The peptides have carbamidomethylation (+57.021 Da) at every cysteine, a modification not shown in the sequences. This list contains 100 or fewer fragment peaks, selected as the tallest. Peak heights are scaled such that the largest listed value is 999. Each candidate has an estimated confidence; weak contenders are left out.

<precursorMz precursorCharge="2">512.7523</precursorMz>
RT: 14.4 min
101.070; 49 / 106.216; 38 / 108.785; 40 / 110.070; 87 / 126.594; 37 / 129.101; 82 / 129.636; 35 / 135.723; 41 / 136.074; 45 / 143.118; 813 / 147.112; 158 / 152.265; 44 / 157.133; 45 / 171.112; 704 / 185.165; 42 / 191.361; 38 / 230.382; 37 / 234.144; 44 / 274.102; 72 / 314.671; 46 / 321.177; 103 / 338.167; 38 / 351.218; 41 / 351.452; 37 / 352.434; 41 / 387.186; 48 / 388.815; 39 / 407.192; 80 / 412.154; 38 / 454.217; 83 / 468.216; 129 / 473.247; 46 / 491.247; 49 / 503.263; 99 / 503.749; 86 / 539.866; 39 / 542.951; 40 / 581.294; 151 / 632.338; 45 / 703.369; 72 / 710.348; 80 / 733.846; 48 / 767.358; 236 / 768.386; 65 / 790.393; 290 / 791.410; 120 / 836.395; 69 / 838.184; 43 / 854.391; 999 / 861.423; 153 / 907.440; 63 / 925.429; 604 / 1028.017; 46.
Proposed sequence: VASGELM(ox)SSK
Reliability: confident
PTMs: oxidation on M7
Calculated mass: 1023.4907 Da
Mass error: -0.6 ppm
Intensity explained: 70%
Order not shown by the fragments: G4-E5
Fragment matches:
y1-H2O: 129.101
a2: 143.118
y1: 147.112
b2: 171.112
y2: 234.144
int. SGE: 274.102
y3: 321.177
int. SGEL: 387.186
y9-H2O(2+): 454.217
y4: 468.216
p-H2O(2+): 503.749
y5: 581.294
y7: 767.358
y8-CH4SO: 790.393
y8: 854.391
y9: 925.429

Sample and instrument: This sample is of Homo sapiens origin. Tandem mass spectra were obtained by HCD.